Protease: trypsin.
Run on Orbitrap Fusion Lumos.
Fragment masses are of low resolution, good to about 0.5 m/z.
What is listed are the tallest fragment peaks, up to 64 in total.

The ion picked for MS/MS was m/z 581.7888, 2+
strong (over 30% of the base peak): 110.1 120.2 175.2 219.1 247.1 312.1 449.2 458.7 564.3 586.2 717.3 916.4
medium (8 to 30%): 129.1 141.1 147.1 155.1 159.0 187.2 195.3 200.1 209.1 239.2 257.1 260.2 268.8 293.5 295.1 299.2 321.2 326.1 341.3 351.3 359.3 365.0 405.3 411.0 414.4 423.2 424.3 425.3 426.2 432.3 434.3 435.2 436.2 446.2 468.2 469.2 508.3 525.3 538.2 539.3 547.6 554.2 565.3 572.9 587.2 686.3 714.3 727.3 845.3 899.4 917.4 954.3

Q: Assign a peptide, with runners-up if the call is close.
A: FVAQMHHHR
Match confidence: firm

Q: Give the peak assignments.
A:
  110.1 imm. H
  175.2 y1
  219.1 a2
  247.1 b2
  295.1 y2-17
  312.1 y2
  359.3 y5^2
  423.2 y6^2
  446.2 b4
  449.2 y3
  458.7 y7^2
  508.3 y8^2
  572.9 p-18^2
  586.2 y4
  587.2 y4 13C
  714.3 b6
  717.3 y5
  845.3 y6
  899.4 y7-17
  916.4 y7
  917.4 y7 13C

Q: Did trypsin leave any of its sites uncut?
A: Count: 0.